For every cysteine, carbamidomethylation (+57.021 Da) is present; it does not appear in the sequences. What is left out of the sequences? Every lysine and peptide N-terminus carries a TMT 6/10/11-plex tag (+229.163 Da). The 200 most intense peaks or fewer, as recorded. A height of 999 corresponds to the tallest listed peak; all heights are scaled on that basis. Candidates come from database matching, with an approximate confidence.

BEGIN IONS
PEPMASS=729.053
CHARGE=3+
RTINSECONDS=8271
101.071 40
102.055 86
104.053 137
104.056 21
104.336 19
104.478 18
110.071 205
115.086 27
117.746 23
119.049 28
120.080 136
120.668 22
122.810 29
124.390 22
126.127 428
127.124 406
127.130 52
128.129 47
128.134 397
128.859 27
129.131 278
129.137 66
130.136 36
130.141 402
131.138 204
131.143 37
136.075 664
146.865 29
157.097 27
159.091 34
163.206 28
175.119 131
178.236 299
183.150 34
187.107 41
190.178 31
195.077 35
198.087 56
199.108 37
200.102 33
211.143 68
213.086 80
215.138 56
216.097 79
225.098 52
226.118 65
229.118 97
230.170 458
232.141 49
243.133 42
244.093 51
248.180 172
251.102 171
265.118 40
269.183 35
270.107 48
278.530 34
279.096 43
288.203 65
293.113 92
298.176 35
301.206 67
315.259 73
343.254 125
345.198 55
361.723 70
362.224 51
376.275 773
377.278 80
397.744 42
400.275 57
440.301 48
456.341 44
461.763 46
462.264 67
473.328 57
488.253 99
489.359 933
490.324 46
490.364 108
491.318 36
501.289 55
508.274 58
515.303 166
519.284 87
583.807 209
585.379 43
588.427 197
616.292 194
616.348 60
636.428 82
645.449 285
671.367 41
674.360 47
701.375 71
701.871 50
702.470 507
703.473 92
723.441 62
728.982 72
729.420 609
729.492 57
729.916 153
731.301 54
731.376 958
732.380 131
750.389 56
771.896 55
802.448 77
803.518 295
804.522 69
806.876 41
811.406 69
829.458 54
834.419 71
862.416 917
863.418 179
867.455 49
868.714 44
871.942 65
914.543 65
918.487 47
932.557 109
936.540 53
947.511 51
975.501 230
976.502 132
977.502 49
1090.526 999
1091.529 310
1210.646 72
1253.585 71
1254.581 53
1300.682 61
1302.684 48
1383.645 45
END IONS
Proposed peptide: AVDTDMIDYETGGVLK
Confidence: 0.99
PTMs: only the fixed ones
Molecular formula: C90[13C]8H159N19[15N]2O32S
Calculated mass: 2184.1390 Da
Order not fixed by the main ion series: none
Assignments: 376.275 y1, 489.359 y2, 588.427 y3, 645.449 y4, 702.470 y5, 803.518 y6, 932.557 y7, 1210.646 y9, 301.206 b1, 400.275 b2, 515.303 b3, 616.348 b4, 731.376 b5, 862.416 b6, 975.501 b7, 1090.526 b8, 1253.585 b9, 914.543 y7-H2O, 834.419 a6, 947.511 a7, 157.097 GV internal, 198.087 TGG-H2O internal, 216.097 TGG internal, 229.118 ID internal, 251.102 DY-CO internal, 265.118 YE-CO internal, 279.096 DY internal, 293.113 YE internal, 102.055 imm(E), 104.053 imm(M), 136.075 imm(Y), 230.170 cleaved tag, 126.127 tag reporter, 127.124 tag reporter, 127.130 tag reporter, 128.129 tag reporter, 128.134 tag reporter, 129.131 tag reporter, 129.137 tag reporter, 130.136 tag reporter, 130.141 tag reporter, 131.138 tag reporter, 131.143 tag reporter, 377.278 y1 isotope, 490.364 y2 isotope, 703.473 y5 isotope, 732.380 b5 isotope, 804.522 y6 isotope, 863.418 b6 isotope, 976.502 b7 isotope, 977.502 b7 2nd isotope, 1091.529 b8 isotope, 1254.581 b9 isotope

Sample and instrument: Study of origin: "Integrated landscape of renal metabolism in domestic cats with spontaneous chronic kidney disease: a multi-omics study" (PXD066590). Source organism: Felis catus. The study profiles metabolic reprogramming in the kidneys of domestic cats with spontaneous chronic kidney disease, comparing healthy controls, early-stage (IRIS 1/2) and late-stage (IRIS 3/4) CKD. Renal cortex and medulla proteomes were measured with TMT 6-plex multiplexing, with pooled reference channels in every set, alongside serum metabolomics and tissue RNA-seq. Conditions of this sample: material: kidney cortex. The protease used was trypsin. The instrument was Orbitrap Fusion Lumos.